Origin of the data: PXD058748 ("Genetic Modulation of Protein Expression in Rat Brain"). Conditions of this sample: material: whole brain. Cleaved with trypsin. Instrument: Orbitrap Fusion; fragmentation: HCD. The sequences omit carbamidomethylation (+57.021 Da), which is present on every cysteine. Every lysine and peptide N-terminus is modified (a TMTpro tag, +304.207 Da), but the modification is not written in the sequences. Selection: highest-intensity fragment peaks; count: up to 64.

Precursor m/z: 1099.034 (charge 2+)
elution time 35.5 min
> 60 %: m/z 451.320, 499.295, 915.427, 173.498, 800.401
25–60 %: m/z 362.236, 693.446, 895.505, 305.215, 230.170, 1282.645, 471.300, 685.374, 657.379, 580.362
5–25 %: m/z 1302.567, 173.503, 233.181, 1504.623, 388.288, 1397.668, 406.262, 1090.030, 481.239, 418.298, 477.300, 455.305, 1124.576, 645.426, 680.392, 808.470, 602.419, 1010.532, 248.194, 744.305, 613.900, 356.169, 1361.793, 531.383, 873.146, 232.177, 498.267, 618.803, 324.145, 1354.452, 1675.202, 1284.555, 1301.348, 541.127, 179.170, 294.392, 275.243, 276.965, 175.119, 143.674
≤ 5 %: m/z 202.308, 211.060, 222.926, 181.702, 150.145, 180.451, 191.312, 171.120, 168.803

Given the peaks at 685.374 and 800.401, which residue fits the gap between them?
The interval measures 115.027 and matches aspartate (D), residue mass 115.027.

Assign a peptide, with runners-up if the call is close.
- GHWDDGTNDSDLEK (secure, 99%)

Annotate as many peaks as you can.
intact tag 305.215, int HW 324.145, b1 362.236, y1 451.320, a2 471.300, b2 499.295, y2 580.362, a3 657.379, b3 685.374, y3 693.446, b11-NH3^2+ 744.305, b4 800.401, y4 808.470, y5 895.505, b5 915.427, y6 1010.532, p-H2O^2+ 1090.030, y7 1124.576, y9 1282.645, b9-H2O 1284.555, b9 1302.567, y10 1397.668, b11 1504.623

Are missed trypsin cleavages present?
None were missed.

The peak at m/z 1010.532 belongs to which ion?
m/z 1010.532 is y6: the last 6 residues (DSDLEK), charge 1+.

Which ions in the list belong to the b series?
b1, b2, b3, b4, b5, b9 and b11.

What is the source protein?
Microtubule-associated protein 1A (Map1a, P34926), residues 2068 to 2081; the same sequence is also encoded elsewhere (other genes: 1).